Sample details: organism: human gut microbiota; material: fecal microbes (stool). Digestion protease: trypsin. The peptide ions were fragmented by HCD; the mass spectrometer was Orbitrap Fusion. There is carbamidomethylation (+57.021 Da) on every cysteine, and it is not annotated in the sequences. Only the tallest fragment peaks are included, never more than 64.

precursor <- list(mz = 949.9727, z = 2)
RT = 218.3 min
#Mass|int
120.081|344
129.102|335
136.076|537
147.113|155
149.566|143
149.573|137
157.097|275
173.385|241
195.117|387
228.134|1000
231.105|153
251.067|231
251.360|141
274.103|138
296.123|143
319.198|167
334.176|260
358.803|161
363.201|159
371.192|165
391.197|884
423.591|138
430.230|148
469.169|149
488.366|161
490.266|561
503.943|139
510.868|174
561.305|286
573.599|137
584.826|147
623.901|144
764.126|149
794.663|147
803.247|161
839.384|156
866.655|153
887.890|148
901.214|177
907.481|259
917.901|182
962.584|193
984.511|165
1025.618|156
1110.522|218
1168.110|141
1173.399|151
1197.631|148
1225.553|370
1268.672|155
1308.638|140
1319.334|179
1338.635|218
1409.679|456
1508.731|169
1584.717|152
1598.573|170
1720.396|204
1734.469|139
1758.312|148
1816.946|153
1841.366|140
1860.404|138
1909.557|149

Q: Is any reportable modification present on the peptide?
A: Yes, this peptide carries carbamylation on the N-terminus.

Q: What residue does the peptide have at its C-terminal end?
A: Lysine, written K.

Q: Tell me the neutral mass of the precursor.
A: 1897.931 Da, found by subtracting 1.00728 from the m/z and multiplying the difference by 2.

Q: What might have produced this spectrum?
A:
#1 (carb)-LAYVALDYEQELETAK (90%)

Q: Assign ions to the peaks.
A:
mz,ion
129.102,a_1
136.076,immonium Y
147.113,y_1
157.097,b_1
228.134,b_2
319.198,y_3
334.176,int. AYV
363.201,a_3
371.192,int. QEL
391.197,b_3
430.230,y_4-H2O
490.266,b_4
561.305,b_5
1110.522,y_9
1225.553,y_10
1338.635,b_11
1409.679,y_12
1508.731,y_13

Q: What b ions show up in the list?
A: b1, b2, b3, b4, b5 and b11.

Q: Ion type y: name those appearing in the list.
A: y1, y3, y9, y10, y12 and y13.